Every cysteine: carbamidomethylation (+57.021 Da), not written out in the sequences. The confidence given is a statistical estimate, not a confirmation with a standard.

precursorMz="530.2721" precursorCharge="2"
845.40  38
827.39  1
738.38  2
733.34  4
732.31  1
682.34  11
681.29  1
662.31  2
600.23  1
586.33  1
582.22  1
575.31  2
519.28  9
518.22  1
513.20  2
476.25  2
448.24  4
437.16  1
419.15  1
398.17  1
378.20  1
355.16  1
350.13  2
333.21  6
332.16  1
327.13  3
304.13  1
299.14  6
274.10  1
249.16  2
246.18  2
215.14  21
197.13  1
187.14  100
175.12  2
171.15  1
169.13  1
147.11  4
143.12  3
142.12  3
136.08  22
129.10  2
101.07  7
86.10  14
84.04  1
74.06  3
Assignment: TIYYADSVK [uncertain, 60%] / TLYYADSVK [outside chance, 35%]
Precursor neutral mass: 1058.530 Da
Labelled peaks for the leading candidate:
- 74.06: a1
- 86.10: imm L/I
- 129.10: y1-H2O
- 136.08: imm Y
- 147.11: y1
- 187.14: a2
- 197.13: b2-H2O
- 215.14: b2
- 246.18: y2
- 274.10: internal-ADS
- 299.14: internal-YY-CO
- 327.13: internal-YY
- 333.21: y3
- 350.13: internal-YAD
- 378.20: b3
- 398.17: internal-YYA
- 437.16: internal-YADS
- 448.24: y4
- 513.20: internal-YYAD
- 519.28: y5
- 682.34: y6
- 827.39: y7-H2O
- 845.40: y7

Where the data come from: The sample is from Homo sapiens. Experimental condition: material: serum antibodies; extract: desmoglein affinity column unbound fraction; method: LC-MS/MS, Q Exactive Plus. The fragments were produced by HCD.